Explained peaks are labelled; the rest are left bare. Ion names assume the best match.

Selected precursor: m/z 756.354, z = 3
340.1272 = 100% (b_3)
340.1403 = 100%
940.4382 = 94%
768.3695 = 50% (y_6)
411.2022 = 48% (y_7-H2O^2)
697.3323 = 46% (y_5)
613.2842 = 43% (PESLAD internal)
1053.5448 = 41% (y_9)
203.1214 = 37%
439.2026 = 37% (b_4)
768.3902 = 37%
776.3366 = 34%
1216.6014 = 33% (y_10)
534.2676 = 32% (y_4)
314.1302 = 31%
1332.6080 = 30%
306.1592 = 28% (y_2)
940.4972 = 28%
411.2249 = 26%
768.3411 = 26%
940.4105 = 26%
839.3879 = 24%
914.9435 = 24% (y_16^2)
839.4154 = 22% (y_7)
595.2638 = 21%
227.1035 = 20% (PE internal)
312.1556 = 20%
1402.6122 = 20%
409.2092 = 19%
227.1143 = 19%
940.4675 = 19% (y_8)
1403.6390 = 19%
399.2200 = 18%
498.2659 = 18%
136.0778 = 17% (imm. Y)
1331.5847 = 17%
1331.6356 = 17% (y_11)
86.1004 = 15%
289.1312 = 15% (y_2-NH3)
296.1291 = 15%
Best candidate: [-17.0265]-QPMVPESLADYITAAYVEMR
Estimated probability: 99%
Other contenders: none
Share of listed intensity explained: 46%
Cleavages seen: 11 of 19
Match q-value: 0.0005
Observed mass: 2266.040 Da

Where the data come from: Sample from Homo sapiens. Recorded for this sample: strain: 201B7 induced pluripotent stem cell line (passage 32); material: cell lysate tryptic digest. The enzyme used for digestion was trypsin. Note that the instrument was TripleTOF 5600.